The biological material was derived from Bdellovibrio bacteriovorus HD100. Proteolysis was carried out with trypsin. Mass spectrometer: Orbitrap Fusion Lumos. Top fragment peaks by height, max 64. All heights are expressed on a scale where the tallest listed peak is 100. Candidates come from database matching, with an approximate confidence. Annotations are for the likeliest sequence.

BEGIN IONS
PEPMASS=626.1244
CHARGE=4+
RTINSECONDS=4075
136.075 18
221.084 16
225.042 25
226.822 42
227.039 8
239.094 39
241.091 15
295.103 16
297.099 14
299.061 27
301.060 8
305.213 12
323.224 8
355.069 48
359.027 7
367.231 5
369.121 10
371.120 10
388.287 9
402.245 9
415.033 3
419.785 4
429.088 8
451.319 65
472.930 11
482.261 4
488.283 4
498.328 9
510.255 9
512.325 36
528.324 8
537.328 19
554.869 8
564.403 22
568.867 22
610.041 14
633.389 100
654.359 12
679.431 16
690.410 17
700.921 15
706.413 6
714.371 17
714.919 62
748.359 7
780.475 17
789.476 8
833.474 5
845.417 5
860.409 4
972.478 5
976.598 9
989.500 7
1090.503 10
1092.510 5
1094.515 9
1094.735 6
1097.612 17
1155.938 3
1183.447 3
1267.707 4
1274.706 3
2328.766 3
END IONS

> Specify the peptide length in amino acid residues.
14 residues in total.

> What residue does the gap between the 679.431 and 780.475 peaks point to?
Here the gap is 101.044, a match for threonine (T) with its residue mass of 101.048.

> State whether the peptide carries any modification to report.
Yes, the peptide carries a TMTpro tag on the N-terminus, a TMTpro tag on K1 and a TMTpro tag on K14.

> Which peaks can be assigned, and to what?
* 136.075 = Y immonium
* 305.213 = tag ion
* 419.785 = b2^2
* 451.319 = y1
* 510.255 = int. PPVTD
* 512.325 = b4^2
* 528.324 = y7-H2O^2
* 537.328 = y7^2
* 564.403 = y2
* 568.867 = b5^2
* 633.389 = b6^2
* 679.431 = y3
* 706.413 = b7-NH3^2
* 714.919 = b7^2
* 780.475 = y4
* 976.598 = y6

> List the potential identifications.
(+304.21)-K(+304.21)TGQIEYPPVTDLK(+304.21)
Probability correct: 0.99

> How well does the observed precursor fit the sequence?
That is an error of -1.5 ppm, since the calculated m/z is 626.1253.

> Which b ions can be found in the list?
b2, b4, b5, b6 and b7.